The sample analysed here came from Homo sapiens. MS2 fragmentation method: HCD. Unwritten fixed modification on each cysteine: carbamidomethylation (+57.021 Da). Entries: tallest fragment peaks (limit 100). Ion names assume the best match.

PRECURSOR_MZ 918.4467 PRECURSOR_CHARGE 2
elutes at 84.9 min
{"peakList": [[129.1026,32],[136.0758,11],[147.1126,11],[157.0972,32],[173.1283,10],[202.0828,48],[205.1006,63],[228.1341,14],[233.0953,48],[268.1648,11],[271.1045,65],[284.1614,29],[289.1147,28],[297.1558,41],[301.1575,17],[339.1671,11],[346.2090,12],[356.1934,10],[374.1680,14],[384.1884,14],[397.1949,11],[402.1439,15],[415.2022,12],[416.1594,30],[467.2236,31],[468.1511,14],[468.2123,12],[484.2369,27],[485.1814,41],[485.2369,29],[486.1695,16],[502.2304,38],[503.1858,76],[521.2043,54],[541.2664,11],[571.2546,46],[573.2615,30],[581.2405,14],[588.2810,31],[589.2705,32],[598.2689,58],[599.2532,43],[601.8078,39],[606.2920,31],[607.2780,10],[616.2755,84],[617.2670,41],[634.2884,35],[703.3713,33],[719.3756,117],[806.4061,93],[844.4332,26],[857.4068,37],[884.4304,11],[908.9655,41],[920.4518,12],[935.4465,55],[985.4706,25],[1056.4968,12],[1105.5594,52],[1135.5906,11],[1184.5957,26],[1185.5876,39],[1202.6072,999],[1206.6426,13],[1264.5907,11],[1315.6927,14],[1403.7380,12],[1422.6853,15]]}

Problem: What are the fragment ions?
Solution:
y1-H2O: 129.10
y1: 147.11
int(SN): 202.08
a2: 205.10
b2: 233.10
int(IPG): 268.16
int(SNS-H2O): 271.10
int(SNS): 289.11
y3: 346.21
b4-H2O: 416.16
int(PFEQ): 502.23
b5: 521.20
y11^2: 601.81
a6: 606.29
b6-H2O: 616.28
b6-NH3: 617.27
b6: 634.29
y6: 719.38
y7: 806.41
y8: 935.45
y10: 1105.56
y11-H2O: 1184.60
y11-NH3: 1185.59
y11: 1202.61
y12: 1315.69

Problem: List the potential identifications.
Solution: TMSNSIPGIESPFEQAK (confident, 99%)

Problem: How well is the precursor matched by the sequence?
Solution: With a calculated m/z of 918.4458, the error comes to +0.9 ppm.

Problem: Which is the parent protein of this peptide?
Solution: X-ray repair cross-complementing protein 5 (XRCC5, P13010), residues 19 to 35.

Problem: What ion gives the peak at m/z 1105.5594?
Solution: At m/z 1105.5594: y10, corresponding to the last 10 residues (GIESPFEQAK), charge 1+.

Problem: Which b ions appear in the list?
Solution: b2, b5 and b6.